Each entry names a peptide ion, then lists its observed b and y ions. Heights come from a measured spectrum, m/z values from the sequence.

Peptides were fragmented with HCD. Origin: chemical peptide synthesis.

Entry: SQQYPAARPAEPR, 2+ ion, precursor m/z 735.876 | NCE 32
mz: 1296.633 intensity: 1 ann: b12
mz: 1199.580 intensity: 60 ann: b11
mz: 1070.538 intensity: 2 ann: b10
mz: 964.532 intensity: 4 ann: y9
mz: 902.448 intensity: 5 ann: b8
mz: 628.331 intensity: 2 ann: y11²⁺
mz: 569.304 intensity: 9 ann: y5
mz: 564.301 intensity: 2 ann: y10²⁺
mz: 507.220 intensity: 4 ann: b4
mz: 482.770 intensity: 4 ann: y9²⁺
mz: 344.156 intensity: 12 ann: b3
mz: 272.172 intensity: 100 ann: y2
mz: 216.098 intensity: 10 ann: b2
mz: 175.119 intensity: 8 ann: y1

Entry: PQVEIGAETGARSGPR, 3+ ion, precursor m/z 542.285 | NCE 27
mz: 764.397 intensity: 21 ann: y15²⁺
mz: 700.368 intensity: 100 ann: y14²⁺
mz: 650.834 intensity: 43 ann: y13²⁺
mz: 586.313 intensity: 21 ann: y12²⁺
mz: 529.771 intensity: 25 ann: y11²⁺
mz: 454.230 intensity: 7 ann: b4
mz: 401.220 intensity: 7 ann: y8²⁺
mz: 325.187 intensity: 11 ann: b3
mz: 226.119 intensity: 36 ann: b2

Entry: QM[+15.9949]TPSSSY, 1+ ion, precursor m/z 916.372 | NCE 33
mz: 641.278 intensity: 41 ann: y6
mz: 540.230 intensity: 100 ann: y5
mz: 443.177 intensity: 7 ann: y4
mz: 377.149 intensity: 29 ann: b3
mz: 356.145 intensity: 7 ann: y3
mz: 276.101 intensity: 26 ann: b2
mz: 269.113 intensity: 13 ann: y2
mz: 182.081 intensity: 7 ann: y1